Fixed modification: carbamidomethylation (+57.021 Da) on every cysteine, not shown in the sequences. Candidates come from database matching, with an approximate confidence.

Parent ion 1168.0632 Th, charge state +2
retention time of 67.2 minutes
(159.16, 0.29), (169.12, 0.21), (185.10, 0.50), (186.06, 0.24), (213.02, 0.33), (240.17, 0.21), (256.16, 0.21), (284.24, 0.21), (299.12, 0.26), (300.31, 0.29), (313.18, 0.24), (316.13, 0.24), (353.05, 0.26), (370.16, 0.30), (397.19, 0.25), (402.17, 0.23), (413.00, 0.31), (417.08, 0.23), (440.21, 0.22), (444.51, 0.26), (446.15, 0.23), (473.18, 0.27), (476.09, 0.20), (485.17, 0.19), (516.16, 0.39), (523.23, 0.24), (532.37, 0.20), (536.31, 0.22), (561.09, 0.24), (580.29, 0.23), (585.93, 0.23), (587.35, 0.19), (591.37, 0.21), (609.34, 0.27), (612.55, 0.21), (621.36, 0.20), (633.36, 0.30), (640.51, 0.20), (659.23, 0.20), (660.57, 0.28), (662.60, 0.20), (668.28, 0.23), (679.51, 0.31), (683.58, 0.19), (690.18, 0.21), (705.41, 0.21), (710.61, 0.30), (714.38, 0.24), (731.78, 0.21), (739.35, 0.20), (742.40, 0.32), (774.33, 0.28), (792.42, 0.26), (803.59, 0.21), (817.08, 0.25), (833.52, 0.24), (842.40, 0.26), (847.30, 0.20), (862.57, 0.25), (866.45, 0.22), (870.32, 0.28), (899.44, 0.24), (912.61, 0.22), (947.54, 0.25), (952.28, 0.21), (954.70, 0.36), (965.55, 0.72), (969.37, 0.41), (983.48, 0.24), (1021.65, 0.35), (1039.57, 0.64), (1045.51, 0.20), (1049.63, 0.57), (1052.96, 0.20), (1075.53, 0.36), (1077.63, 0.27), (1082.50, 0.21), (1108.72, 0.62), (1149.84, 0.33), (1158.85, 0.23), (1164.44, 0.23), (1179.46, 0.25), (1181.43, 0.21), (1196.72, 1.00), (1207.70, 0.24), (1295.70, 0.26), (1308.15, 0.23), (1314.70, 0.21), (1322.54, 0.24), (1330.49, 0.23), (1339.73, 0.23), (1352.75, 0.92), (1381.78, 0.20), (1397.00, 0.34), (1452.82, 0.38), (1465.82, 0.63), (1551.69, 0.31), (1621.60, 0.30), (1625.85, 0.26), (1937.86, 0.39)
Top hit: ANPDPNTCLGVFGLSLYTTER(+10.01)
Probability correct: 99%
Molecular formula: C95[13C]6H157N23[15N]4O34S | Backbone bonds with an ion: 13 of 20 | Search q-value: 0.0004 | Species: Homo sapiens
Annotated peaks: 169.12 -> b2-NH3, 185.10 -> y1, 370.16 -> a4, 397.19 -> y3-H2O, 516.16 -> y4, 591.37 -> b6-H2O, 609.34 -> b6, 679.51 -> y5, 710.61 -> b7, 792.42 -> y6, 842.40 -> a8, 870.32 -> b8, 965.55 -> b9-H2O, 969.37 -> y17(2+), 983.48 -> b9, 1049.63 -> y9, 1075.53 -> y19(2+), 1196.72 -> y10, 1295.70 -> y11, 1352.75 -> y12, 1465.82 -> y13, 1625.85 -> y14, 1937.86 -> y17

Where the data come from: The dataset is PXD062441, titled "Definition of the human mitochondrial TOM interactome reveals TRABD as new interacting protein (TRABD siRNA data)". The sample material stems from Homo sapiens. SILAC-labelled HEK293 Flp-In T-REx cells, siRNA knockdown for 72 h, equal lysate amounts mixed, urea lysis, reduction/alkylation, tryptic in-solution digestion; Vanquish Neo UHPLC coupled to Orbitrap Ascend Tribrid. The sample: strain: HEK293 Flp-In T-REx; material: whole cell lysate; medium: SILAC DMEM high glucose with 10% dialyzed FBS; time: 72 h after siRNA transfection; silac mix: TRABD siRNA versus non-targeting siRNA. Proteolysis: trypsin. Setup: Orbitrap Ascend, HCD. Fragment m/z values are accurate only to about 0.5.